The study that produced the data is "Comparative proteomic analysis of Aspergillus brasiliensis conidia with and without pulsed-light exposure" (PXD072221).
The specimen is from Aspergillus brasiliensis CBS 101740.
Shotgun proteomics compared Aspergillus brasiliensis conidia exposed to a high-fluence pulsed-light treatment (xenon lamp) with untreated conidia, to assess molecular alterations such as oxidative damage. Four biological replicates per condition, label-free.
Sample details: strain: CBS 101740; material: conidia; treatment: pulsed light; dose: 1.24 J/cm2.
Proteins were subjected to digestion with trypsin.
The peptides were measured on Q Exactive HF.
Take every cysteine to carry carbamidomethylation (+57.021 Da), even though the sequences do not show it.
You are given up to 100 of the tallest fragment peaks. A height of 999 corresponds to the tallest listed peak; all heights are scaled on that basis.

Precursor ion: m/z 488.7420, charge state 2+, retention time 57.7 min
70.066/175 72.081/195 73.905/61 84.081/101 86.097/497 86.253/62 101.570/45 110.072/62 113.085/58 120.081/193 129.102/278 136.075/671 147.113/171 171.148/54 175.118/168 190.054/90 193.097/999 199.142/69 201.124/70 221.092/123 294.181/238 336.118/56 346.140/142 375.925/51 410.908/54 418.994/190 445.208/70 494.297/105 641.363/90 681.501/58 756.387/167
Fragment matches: 147.113 -> y1 +K, 294.181 -> y2 +F, 494.297 -> y4 +TV, 641.363 -> y5 +F, 756.387 -> y6 +D, 221.092 -> b2 +GY, 336.118 -> b3 +D, 129.102 -> y1-H2O, 193.097 -> a2, 201.124 -> int TV, 72.081 -> Imm-V, 84.081 -> Imm-K-NH3, 120.081 -> Imm-F, 136.075 -> Imm-Y
Rank 1: GYDFTVFK (0.99)
Formula: C48H65N9O13
Calculated mass: 975.4702 Da
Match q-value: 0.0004
Taxon: Aspergillus brasiliensis
Precursor neutral mass: 975.469 Da